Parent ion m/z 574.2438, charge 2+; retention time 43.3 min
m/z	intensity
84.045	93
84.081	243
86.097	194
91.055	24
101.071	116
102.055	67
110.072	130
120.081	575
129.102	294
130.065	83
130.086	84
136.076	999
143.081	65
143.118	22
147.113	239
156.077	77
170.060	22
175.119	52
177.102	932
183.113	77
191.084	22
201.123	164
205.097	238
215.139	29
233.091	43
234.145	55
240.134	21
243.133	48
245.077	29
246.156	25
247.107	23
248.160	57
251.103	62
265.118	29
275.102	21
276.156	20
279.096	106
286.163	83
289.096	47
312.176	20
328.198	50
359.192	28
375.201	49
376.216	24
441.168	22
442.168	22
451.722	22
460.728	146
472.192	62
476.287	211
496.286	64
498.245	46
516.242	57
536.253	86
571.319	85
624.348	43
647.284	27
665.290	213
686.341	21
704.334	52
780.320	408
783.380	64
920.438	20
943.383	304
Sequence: GFYDEC(+57.02)QTK
Match probability: 0.90
Modifications: carbamidomethylation on C6 | Formula: C49H70N12O18S | Error: +6.9 ppm | Bond coverage: 7 of 8 | Taxon: Homo sapiens | Measured neutral mass: 1146.473 Da | Order not shown by the fragments: G1-F2
Ion assignments:
84.045	93	imm. E-H2O
84.081	243	imm. K-NH3
86.097	194	none
91.055	24	none
101.071	116	imm. Q
102.055	67	imm. E
110.072	130	none
120.081	575	imm. F
129.102	294	y1-H2O
130.065	83	none
130.086	84	y1-NH3
136.076	999	imm. Y
143.081	65	none
143.118	22	none
147.113	239	y1
156.077	77	none
170.060	22	none
175.119	52	none
177.102	932	a2
183.113	77	none
191.084	22	none
201.123	164	none
205.097	238	b2
215.139	29	none
233.091	43	none
234.145	55	none
240.134	21	none
243.133	48	none
245.077	29	internal DE
246.156	25	none
247.107	23	none
248.160	57	y2
251.103	62	internal YD-CO
265.118	29	none
275.102	21	none
276.156	20	none
279.096	106	internal YD
286.163	83	none
289.096	47	internal C(+57.02)Q
312.176	20	none
328.198	50	none
359.192	28	y3-NH3
375.201	49	none
376.216	24	y3
441.168	22	none
442.168	22	none
451.722	22	none
460.728	146	none
472.192	62	y7++
476.287	211	none
496.286	64	none
498.245	46	none
516.242	57	none
536.253	86	y4
571.319	85	none
624.348	43	none
647.284	27	y5-H2O
665.290	213	y5
686.341	21	none
704.334	52	none
780.320	408	y6
783.380	64	none
920.438	20	none
943.383	304	y7

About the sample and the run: The sample comes from Homo sapiens. Sample details: material: peripheral blood mononuclear cell nuclear extract; treatment: none (nuclear proteome); extract: nuclear extract, FASP digest; method: label-free, SAX fractionation; fraction: SAX pH 8. Fragmentation method: HCD.